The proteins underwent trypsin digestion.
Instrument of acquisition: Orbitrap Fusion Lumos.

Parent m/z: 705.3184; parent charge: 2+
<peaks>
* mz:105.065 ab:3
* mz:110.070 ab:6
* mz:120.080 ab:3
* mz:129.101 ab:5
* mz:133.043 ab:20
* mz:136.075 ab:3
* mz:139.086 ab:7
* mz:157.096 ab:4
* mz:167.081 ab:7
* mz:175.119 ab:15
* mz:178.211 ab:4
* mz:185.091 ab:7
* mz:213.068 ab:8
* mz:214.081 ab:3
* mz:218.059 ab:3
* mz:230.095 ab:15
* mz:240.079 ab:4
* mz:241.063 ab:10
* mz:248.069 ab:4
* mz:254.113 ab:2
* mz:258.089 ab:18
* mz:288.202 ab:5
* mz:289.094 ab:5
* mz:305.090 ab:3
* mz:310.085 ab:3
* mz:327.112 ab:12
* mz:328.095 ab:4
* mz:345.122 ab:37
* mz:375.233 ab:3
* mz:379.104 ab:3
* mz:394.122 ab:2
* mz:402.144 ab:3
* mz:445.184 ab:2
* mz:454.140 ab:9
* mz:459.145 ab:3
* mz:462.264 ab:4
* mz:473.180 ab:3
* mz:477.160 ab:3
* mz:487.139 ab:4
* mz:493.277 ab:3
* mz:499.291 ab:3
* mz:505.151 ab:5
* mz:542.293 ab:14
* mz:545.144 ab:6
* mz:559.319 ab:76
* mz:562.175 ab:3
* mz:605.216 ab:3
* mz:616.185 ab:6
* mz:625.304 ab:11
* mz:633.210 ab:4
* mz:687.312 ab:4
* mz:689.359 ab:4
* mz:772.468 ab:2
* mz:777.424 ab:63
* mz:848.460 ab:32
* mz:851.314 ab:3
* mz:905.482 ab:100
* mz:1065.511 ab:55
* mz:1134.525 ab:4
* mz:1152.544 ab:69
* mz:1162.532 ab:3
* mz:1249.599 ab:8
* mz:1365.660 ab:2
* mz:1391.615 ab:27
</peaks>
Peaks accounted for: y9+ (905.482), y5+ (559.319), y11+ (1152.544), y7+ (777.424), y10+ (1065.511), b3+ (345.122), y8+ (848.460), a1+ (133.043), b2+ (258.089), a2+ (230.095), y1+ (175.119), y5-NH3+ (542.293), b3-H2O+ (327.112), y12++ (625.304), y12+ (1249.599), internal PS-H2O (167.081), internal PS (185.091), y2+ (288.202), b4+ (505.151), internal C(+57.02)GA (289.094), b2-H2O+ (240.079), b4-H2O+ (487.139), y6-NH3+ (689.359), y4+ (462.264), b6+ (633.210), internal SC(+57.02) (248.069), internal PS-CO (157.096), y11-H2O+ (1134.525), internal PSC(+57.02)GA (473.180), b5+ (562.175), internal SC(+57.02)G (305.090), a6+ (605.216), internal C(+57.02)G (218.059), imm F (120.080), b8+ (851.314), internal PSC(+57.02)G (402.144), y3+ (375.233), a4+ (477.160)
Possible peptides:
#1 C(+57.02)PSC(+57.02)GAAFPSSLR 0.99
Mods: carbamidomethylation on C1 and carbamidomethylation on C4
Elemental formula: C58H92N18O19S2
Theoretical neutral mass: 1408.6228 Da
Mass error: -0.4 ppm
Matched intensity: 83%
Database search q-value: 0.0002
Neutral mass: 1408.622 Da